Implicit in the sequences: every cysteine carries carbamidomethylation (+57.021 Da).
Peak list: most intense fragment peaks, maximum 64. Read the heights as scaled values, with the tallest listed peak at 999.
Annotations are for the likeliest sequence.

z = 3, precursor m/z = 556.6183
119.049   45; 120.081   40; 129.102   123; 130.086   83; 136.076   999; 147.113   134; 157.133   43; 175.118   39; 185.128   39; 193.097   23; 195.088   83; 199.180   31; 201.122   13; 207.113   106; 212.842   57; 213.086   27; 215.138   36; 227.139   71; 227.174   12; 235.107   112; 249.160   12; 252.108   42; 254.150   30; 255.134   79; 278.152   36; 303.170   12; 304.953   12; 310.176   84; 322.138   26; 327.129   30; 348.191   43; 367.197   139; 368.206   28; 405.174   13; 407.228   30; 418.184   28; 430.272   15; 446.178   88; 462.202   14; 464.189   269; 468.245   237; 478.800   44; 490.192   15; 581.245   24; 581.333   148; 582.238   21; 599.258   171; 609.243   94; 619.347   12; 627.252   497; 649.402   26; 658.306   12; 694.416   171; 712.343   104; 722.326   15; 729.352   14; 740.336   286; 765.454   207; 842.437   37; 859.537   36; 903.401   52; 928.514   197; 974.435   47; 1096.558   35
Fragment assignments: 147.113 -> y(1) +K | 310.176 -> y(2) +Y | 367.197 -> y(3) +G | 468.245 -> y(4) +T | 581.333 -> y(5) +L | 694.416 -> y(6) +L | 765.454 -> y(7) +A | 928.514 -> y(8) +Y | 195.088 -> b(2) +HG | 252.108 -> b(3) +G | 464.189 -> b(5) +PD | 627.252 -> b(6) +Y | 740.336 -> b(7) +I | 903.401 -> b(8) +Y | 974.435 -> b(9) +A | 129.102 -> y(1)-H2O | 130.086 -> y(1)-NH3 | 446.178 -> b(5)-H2O | 609.243 -> b(6)-H2O | 722.326 -> b(7)-H2O | 599.258 -> a(6) | 712.343 -> a(7) | 157.133 -> internal AL-CO | 185.128 -> internal AL | 199.180 -> internal LL-CO | 207.113 -> internal YA-CO | 213.086 -> internal PD | 215.138 -> internal LT | 227.174 -> internal LL | 235.107 -> internal YA | 322.138 -> internal TGY | 327.129 -> internal GGPD | 348.191 -> internal IYA | 136.076 -> imm(Y)
Best hit: HGGPDYIYALLTGYK
Estimated confidence: very high
Modifications: none; Formula: C79H114N18O22; Calculated mass: 1666.8355 Da; Precursor mass error: -1.5 ppm; Intensity explained: 85%; Cleavages seen: 12 of 14; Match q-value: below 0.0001; Observed mass: 1666.833 Da; Residues whose order the peaks leave open: H1-G2, P4-D5

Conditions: The analysed material came from Dreissena polymorpha. The study looks for immune proteins of the zebra mussel Dreissena polymorpha by exposing pooled hemolymph ex vivo for 4 h to the protozoan Cryptosporidium parvum or to RNA poly I:C (a virus mimic), against unexposed controls. Hemocytes and plasma were analysed separately by label-free shotgun proteomics, with five replicates per condition and compartment. The digest was prepared with trypsin. The spectra were recorded on Q Exactive HF.